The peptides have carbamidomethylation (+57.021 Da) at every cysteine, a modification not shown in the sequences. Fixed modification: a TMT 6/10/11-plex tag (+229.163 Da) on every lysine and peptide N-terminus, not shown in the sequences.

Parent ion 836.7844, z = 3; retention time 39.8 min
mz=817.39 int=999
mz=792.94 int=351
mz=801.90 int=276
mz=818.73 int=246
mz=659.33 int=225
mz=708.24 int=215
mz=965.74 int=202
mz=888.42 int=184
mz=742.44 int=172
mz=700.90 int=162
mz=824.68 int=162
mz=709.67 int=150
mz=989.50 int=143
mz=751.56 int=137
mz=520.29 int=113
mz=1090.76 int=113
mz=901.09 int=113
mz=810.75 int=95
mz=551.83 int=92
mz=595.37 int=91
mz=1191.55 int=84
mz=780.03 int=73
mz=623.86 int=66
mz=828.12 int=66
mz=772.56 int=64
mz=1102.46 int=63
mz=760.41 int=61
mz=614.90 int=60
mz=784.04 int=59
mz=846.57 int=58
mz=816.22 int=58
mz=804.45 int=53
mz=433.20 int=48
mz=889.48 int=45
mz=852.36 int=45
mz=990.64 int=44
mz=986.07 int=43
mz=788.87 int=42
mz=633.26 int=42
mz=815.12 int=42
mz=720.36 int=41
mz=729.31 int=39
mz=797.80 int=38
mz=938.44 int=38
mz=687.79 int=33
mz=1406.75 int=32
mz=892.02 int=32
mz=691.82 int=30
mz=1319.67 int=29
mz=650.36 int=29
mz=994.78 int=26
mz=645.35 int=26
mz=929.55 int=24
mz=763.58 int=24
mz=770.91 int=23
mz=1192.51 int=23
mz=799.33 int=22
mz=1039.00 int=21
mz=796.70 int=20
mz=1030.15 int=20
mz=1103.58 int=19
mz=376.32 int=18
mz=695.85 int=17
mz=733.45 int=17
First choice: SYLDSGIHSGATTTAPSLSGK
Confidence in the match: 99%
PTMs: only the fixed ones | Calculated mass: 2507.3273 Da | Bond coverage: 15 of 20 | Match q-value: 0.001 | Source protein: Catenin beta-1 (CTNNB1, P35222) | Protein positions: 29-49 | Taxon: Homo sapiens | Peptide ends: one end was not made by the enzyme | Residues whose order the peaks leave open: S1-D4, S5-G6, G20-K21
Labelled peaks: 433.20 is y2, 520.29 is y3, 551.83 is b8(2+), 595.37 is b9(2+), 623.86 is b10(2+), 633.26 is y4, 659.33 is b11(2+), 700.90 is b12-H2O(2+), 708.24 is b4, 709.67 is b12(2+), 720.36 is y5, 751.56 is b13-H2O(2+), 760.41 is b13(2+), 772.56 is y14(2+), 799.33 is y6-H2O, 801.90 is b14-H2O(2+), 810.75 is b14(2+), 817.39 is y6, 846.57 is b15(2+), 852.36 is b6, 888.42 is y7, 889.48 is y7 13C, 901.09 is y17(2+), 938.44 is b17(2+), 989.50 is y8, 990.64 is y8 13C, 1102.46 is b8, 1103.58 is b8 13C, 1191.55 is y10, 1192.51 is y10 13C, 1319.67 is y12, 1406.75 is y13

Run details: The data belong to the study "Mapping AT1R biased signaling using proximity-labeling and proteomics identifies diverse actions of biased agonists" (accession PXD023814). organism=Homo sapiens. The study maps proteins near the angiotensin II type 1 receptor (AT1R) after stimulation with six ligands of different bias (full agonist, partial agonist, G protein-biased and beta-arrestin-biased agonists) at 90 s, 10 min and 60 min, using APEX peroxidase proximity labeling in receptor-overexpressing cells. Biotinylated proteins were enriched and quantified by multiplexed TMT proteomics, with four independent experiments per time point. Digest: trypsin. The fragments were produced by CID. The fragment scans are low resolution (about ±0.5 m/z).